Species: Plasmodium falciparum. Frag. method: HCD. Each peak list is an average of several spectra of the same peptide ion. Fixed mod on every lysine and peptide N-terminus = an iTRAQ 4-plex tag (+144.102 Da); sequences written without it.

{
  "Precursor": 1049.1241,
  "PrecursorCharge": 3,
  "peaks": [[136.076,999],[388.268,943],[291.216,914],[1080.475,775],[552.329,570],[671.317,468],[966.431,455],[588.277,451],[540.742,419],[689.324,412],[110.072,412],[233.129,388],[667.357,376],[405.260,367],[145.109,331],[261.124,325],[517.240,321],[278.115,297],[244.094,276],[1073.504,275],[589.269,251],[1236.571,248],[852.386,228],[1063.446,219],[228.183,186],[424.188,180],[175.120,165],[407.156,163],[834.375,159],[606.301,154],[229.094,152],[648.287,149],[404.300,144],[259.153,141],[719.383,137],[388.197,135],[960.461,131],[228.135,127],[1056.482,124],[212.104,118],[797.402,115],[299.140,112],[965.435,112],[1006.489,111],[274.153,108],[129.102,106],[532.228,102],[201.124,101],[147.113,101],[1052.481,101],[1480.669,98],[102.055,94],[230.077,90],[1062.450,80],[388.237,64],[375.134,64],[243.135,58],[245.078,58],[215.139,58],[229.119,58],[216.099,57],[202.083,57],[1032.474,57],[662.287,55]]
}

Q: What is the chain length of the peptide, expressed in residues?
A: It has 22 residues.

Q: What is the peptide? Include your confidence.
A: NEEATYNNPYYYNEYNYEDFNK
Conf.: 0.99

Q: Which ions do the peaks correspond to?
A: immonium E at 102.055; immonium Y at 136.076; cleaved tag at 145.109; internal-NP at 212.104; internal-NE-CO at 216.099; internal-NN at 229.094; internal-PY-CO at 233.129; internal-NE at 244.094; internal-ED at 245.078; b1 at 259.153; internal-PY at 261.124; internal-YN at 278.115; y1 at 291.216; b2 at 388.197; y2-NH3 at 388.237; y2 at 405.260; internal-YNE at 407.156; internal-PYY at 424.188; b3 at 517.240; y3 at 552.329; b4 at 588.277; y4 at 667.357; b5-H2O at 671.317; b5 at 689.324; b6-H2O at 834.375; b6 at 852.386; b7 at 966.431; a8 at 1052.481; y7-NH3 at 1056.482; b8-NH3 at 1063.446; y7 at 1073.504; b8 at 1080.475; y8 at 1236.571